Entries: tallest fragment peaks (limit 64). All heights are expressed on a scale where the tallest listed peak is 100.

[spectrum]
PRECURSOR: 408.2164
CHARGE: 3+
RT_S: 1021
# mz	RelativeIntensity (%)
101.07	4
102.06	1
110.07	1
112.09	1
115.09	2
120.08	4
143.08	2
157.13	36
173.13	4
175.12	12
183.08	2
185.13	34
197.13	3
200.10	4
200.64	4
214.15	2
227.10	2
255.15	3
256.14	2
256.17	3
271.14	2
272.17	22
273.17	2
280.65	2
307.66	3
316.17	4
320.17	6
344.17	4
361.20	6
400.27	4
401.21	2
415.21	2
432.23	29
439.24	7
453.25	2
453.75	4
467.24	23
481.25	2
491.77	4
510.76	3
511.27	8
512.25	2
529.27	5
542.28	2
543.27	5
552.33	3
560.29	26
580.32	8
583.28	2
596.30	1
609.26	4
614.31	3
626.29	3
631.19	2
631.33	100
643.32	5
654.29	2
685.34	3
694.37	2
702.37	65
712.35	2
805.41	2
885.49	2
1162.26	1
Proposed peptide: RYFLNQEPR
Match probability: 99%
Also possible: none in contention
Share of listed intensity explained: 25%
Bond coverage: 7 of 8
From protein: Signal peptidase I (Amuc_1465, B2UL14)
Organism: Akkermansia muciniphila
Order not shown by the fragments: R1-Y2
Labelled peaks: y1 175.12; y2 272.17; y3 401.21; y4 529.27; y5 643.32; b2 320.17; b3 467.24; b4 580.32; b5 694.37; y2-NH3 255.15; y4-H2O 511.27; y4-NH3 512.25; y4-H2O²⁺ 256.14; y5-NH3 626.29; b6-NH3 805.41; a3 439.24; a4 552.33; imm. Q 101.07; imm. E 102.06; imm. R-NH3 112.09; imm. F 120.08
Apparently also in the isolation window: LAAQAWR [z=2] - b2 185.13; b3 256.17; y2 361.20; y3 432.23; y4 560.29; y5 631.33; y6 702.37

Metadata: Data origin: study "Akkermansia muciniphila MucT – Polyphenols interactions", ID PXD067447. Origin (species): Akkermansia muciniphila ATCC BAA-835. Recorded for this sample: strain: MucT (ATCC BAA-835); material: cells; medium: basal medium; treatment: vehicle control; time: 21 h. Proteins were cut into peptides with trypsin. Instrument = Orbitrap Exploris 480; fragmentation = HCD.